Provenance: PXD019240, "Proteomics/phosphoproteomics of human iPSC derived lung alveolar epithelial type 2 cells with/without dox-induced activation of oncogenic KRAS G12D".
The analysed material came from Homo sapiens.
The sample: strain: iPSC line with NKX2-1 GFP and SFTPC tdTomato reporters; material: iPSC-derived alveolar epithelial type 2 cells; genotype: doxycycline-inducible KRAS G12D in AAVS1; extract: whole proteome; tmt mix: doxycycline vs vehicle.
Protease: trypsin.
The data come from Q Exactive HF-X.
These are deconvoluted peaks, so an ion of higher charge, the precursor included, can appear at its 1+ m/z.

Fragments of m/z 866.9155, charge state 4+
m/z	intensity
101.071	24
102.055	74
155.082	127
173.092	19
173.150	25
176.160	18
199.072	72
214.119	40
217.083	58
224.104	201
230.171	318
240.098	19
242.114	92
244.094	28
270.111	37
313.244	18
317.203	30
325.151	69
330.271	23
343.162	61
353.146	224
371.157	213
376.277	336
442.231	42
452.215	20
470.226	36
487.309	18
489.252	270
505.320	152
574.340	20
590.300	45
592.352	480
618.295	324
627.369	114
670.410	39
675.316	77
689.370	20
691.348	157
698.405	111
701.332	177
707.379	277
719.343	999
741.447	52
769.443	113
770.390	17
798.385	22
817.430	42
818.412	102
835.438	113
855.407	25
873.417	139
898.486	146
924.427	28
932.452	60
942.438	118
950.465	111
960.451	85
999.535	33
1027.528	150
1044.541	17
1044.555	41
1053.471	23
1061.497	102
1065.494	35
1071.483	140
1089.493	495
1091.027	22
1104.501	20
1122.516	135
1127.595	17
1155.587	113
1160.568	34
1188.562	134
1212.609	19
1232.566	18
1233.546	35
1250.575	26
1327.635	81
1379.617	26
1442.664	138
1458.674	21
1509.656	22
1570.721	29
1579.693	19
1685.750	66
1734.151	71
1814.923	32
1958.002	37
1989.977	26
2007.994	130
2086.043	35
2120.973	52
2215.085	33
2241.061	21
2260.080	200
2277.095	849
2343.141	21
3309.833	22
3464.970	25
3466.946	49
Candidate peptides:
  [TMT6plex]-SGDETPGSEVPGDK[TMT6plex]AAEEQGDDQDSEK[TMT6plex] (prob. 0.99)
Precursor error: +0.3 ppm
Explained intensity: 81%
Backbone bonds with an ion: 21 of 26
Measured neutral mass: 3463.633 Da
Residues the ladder does not order: G2-D3, P6-G7, P11-D13, A16-E17
Ions assigned: 376.28: y_1 +K[TMT6plex], 505.32: y_2 +E, 592.35: y_3 +S, 707.38: y_4 +D, 835.44: y_5 +Q, 950.47: y_6 +D, 1065.49: y_7 +D, 1122.52: y_8 +G, 1250.58: y_9 +Q, 1379.62: y_10 +E, 1579.69: y_12 +AE, 2007.99: y_14 +K[TMT6plex]A, 2277.10: y_17 +PGD, 317.20: b_1 +[TMT6plex]-S, 489.25: b_3 +GD, 618.30: b_4 +E, 719.34: b_5 +T, 873.42: b_7 +PG, 960.45: b_8 +S, 1089.49: b_9 +E, 1188.56: b_10 +V, 1814.92: b_14, 2086.04: b_17 +AAE, 2215.09: b_18 +E, 2343.14: b_19 +Q, 487.31: y_2-H2O, 574.34: y_3-H2O, 689.37: y_4-H2O, 817.43: y_5-H2O, 818.41: y_5-NH3, 932.45: y_6-H2O, 1104.50: y_8-H2O, 1232.57: y_9-H2O, 1233.55: y_9-NH3, 1989.98: y_14-H2O, 2260.08: y_17-NH3, 701.33: b_5-H2O, 798.39: b_6-H2O, 855.41: b_7-H2O, 942.44: b_8-H2O, 1071.48: b_9-H2O, 590.30: a_4, 691.35: a_5, 1061.50: a_9, 1160.57: a_10, 155.08: internal PG, 199.07: internal SE-H2O, 217.08: internal SE, 224.10: internal PGS-H2O, 242.11: internal PGS, 244.09: internal DQ, 270.11: internal PGD, 343.16: internal TPGS, 371.16: internal PGSE, 470.23: internal PGSEV, 627.37: internal PGDK[TMT6plex], 698.41: internal PGDK[TMT6plex]A, 769.44: internal PGDK[TMT6plex]AA, 101.07: immonium Q, 102.06: immonium E, 230.17: intact tag